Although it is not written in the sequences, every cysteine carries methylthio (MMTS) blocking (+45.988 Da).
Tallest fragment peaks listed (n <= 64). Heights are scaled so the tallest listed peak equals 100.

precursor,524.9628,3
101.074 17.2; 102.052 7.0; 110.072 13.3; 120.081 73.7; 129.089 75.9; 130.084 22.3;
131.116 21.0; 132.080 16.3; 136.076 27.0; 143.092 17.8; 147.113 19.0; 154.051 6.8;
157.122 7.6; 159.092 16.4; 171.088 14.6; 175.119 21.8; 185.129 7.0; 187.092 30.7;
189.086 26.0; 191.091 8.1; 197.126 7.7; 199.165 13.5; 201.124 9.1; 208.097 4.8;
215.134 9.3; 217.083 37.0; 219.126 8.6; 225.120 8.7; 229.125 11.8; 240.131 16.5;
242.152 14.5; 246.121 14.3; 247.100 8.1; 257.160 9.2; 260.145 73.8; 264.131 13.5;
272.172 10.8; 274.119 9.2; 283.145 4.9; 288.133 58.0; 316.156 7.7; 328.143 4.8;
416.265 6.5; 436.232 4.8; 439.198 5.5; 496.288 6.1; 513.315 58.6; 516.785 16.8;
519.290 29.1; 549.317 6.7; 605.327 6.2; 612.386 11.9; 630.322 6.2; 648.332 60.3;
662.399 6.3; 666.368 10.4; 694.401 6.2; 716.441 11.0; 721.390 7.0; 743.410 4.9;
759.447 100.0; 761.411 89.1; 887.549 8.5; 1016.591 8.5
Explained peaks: 120.081 imm. F, 175.119 y1, 242.152 b2, 436.232 y3, 519.290 prec-NH3^3, 549.317 y4, 662.399 y5, 666.368 y11^2, 721.390 y12-H2O^2, 759.447 y6, 887.549 y7, 1016.591 y8
Sequence: LQSEVEKPLLNFR
Confidence: 99%
Molecular formula: C71H117N19O21
Calculated mass: 1571.8671 Da
Precursor error: -0.4 ppm
Cleavages seen: 8 of 12
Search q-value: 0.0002
Protein: Growth arrest specific 7 (GAS7, A0A8V1AKU0)
Observed mass: 1571.867 Da

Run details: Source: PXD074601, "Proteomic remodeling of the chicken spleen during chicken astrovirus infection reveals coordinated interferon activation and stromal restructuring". Sample source (organism): Gallus gallus. Proteolysis: trypsin. Source instrument: Q Exactive.